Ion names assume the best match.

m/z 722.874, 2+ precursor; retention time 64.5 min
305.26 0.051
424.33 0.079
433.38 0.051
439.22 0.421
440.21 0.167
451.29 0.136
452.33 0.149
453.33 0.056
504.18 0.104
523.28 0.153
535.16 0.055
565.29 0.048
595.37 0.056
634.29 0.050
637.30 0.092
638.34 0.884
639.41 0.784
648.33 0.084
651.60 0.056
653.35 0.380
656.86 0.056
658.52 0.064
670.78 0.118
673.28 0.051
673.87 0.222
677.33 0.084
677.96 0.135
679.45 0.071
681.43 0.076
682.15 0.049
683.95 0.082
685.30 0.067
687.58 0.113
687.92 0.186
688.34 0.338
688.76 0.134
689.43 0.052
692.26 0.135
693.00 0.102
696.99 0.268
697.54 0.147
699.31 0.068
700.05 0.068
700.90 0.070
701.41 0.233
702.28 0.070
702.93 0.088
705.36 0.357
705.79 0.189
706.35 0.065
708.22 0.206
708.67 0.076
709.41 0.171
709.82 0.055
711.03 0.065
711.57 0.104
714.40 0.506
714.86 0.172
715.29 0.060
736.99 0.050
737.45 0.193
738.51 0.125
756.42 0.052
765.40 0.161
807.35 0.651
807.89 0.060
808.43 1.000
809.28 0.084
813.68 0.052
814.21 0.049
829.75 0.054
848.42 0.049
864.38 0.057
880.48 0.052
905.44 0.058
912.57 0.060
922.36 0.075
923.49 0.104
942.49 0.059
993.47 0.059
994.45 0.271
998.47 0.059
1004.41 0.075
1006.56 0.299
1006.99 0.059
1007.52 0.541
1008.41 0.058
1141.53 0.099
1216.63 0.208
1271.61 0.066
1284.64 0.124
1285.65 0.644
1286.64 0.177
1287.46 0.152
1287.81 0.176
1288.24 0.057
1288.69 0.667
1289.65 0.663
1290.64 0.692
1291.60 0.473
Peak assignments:
| m/z | ion |
|---|---|
| 439.22 | y3 |
| 708.22 | y6 |
| 807.35 | y7 |
| 922.36 | y8 |
| 993.47 | y9 |
| 452.33 | b1 |
| 523.28 | b2 |
| 638.34 | b3 |
| 737.45 | b4 |
| 1006.56 | b7 |
| 905.44 | y8-NH3 |
| 424.33 | a1 |
| 1141.53 | a8 |
| 440.21 | y3 iso1 |
| 453.33 | b1 iso1 |
Proposed peptide: (tmtpro)-FADVPGDYTR
Estimated probability: 0.98
Mods: a TMTpro tag on the N-terminus
Elemental formula: C59[13C]7H98N14[15N]2O20
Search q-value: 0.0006
Protein match: Acetyl-coenzyme A synthetase (KY5_6513, A0A291QII7)
Protein positions: 157-166
Organism: Streptomyces formicae

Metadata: Organism of origin: Streptomyces formicae. Experimental condition: material: whole-cell biomass; medium: SFM agar; time: 5 days growth. Proteins were subjected to digestion with trypsin. Mass spectrometer: Orbitrap Eclipse. Fragmentation method: CID. Low-resolution MS/MS; allow 0.5 m/z on fragment masses.